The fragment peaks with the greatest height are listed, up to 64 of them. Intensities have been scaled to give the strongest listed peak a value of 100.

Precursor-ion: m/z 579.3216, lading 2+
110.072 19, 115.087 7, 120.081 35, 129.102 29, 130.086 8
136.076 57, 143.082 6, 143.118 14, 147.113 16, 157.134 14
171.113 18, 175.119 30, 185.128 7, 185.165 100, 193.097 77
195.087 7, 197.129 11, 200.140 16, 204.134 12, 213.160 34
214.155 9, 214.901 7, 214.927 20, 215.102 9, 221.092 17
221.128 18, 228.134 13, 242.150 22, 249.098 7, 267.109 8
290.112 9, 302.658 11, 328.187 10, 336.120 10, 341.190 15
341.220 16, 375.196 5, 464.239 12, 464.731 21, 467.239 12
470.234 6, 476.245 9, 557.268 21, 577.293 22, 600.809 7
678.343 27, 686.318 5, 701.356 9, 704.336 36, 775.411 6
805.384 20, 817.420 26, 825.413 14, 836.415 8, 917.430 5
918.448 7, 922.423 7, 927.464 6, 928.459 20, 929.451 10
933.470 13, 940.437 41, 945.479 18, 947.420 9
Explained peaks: y1 (147.113), y2 (204.134), y3 (341.190), y4 (470.234), y5 (557.268), y6 (704.336), y7 (817.420), y8 (945.479), b2 (213.160), b3 (341.220), y1-H2O (129.102), y1-NH3 (130.086), y8-H2O (927.464), y8-NH3 (928.459), y8-H2O++ (464.239), y8-NH3++ (464.731), a2 (185.165), Imm-H (110.072), Imm-F (120.081)
Leading candidate: LVQLFSEHGK (99%)
Modifications: none; Chemical formula: C53H84N14O15; Calculated mass: 1156.6241 Da; Cleavages seen: 8 of 9; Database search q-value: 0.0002; Species: Brachypodium distachyon; Measured neutral mass: 1156.629 Da

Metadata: Derived from Brachypodium distachyon. Conditions of this sample: material: leaf; health: healthy; extract: co-immunoprecipitation eluate, in-gel trypsin digest. Proteins were proteolysed with trypsin. The fragmentation method was HCD, and the measurements were made on Q Exactive HF.